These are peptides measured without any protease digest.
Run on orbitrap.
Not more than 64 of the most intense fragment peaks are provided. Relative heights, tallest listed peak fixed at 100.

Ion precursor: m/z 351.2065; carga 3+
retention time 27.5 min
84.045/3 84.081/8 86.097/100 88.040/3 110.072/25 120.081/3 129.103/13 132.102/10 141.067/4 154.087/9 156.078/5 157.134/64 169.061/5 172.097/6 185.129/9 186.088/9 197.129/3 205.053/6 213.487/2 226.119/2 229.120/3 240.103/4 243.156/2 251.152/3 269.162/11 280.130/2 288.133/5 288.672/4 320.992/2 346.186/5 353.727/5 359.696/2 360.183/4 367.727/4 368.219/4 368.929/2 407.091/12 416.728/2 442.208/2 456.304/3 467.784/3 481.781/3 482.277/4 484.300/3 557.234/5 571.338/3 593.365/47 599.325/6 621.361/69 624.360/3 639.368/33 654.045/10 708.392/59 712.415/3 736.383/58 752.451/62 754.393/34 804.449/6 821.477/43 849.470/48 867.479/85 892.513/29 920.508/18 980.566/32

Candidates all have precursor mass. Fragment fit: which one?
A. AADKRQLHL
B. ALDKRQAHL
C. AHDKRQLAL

Which one? B, ALDKRQAHL.

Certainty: firm, 99%
Explained peaks: {"imm(L/I)": 86.097, "y7+": 867.479, "a2+": 157.134, "y6+": 752.451, "y7-H2O+": 849.470, "y8+": 980.566, "a8+": 892.513, "imm(H)": 110.072, "b8+": 920.508, "y2+": 269.162, "y1+": 132.102, "b2+": 185.129, "imm(K-NH3)": 84.081, "y8-NH3++": 482.277, "y6-NH3++": 368.219, "imm(Q-NH3)": 84.045, "imm(D)": 88.040, "internal KRQA": 484.300, "y8-H2O++": 481.781, "y2-H2O+": 251.152, "y5+": 624.360, "b6+": 712.415, "internal LD": 229.120, "y4-NH3++": 226.119}